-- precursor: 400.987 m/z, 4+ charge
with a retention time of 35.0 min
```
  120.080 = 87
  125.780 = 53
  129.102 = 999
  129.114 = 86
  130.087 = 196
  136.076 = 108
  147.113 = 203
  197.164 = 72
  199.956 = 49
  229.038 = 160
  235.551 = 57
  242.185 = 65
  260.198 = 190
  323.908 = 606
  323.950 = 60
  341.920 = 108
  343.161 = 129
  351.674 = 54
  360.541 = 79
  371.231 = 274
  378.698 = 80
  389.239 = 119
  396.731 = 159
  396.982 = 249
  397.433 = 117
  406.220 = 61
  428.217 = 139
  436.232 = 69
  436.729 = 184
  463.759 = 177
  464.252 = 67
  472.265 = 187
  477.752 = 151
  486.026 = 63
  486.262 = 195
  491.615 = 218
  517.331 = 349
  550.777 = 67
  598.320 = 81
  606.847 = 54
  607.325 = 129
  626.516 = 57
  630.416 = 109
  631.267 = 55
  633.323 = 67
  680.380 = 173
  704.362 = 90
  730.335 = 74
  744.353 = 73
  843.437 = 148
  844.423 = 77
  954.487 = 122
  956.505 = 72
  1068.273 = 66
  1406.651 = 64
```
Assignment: KLEDRETVIKELK
Confidence in the match: near certain
Not ruled out: none in contention
PTMs: none | Chemical formula: C70H125N19O23 | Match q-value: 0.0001 | Measured neutral mass: 1599.919 Da
Labelled peaks:
mz,ion
129.102,y1-H2O
129.114,R immonium
130.087,y1-NH3
147.113,y1
242.185,b2
260.198,y2
371.231,b3
389.239,y3
396.731,p-NH3++++
396.982,p-NH3++++ isotope
428.217,b7-NH3++
436.729,b7++
477.752,b8-NH3++
486.262,b4
491.615,y12+++
517.331,y4
606.847,b10++
630.416,y5
680.380,y11++
954.487,b8-NH3

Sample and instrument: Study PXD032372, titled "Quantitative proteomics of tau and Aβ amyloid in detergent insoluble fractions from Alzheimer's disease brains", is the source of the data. Organism: Homo sapiens. Sample details: material: frontal cortex; clinical group: Alzheimer's disease. The peptides result from digestion with Lys-N. MS/MS on Orbitrap Eclipse, fragmentation by HCD.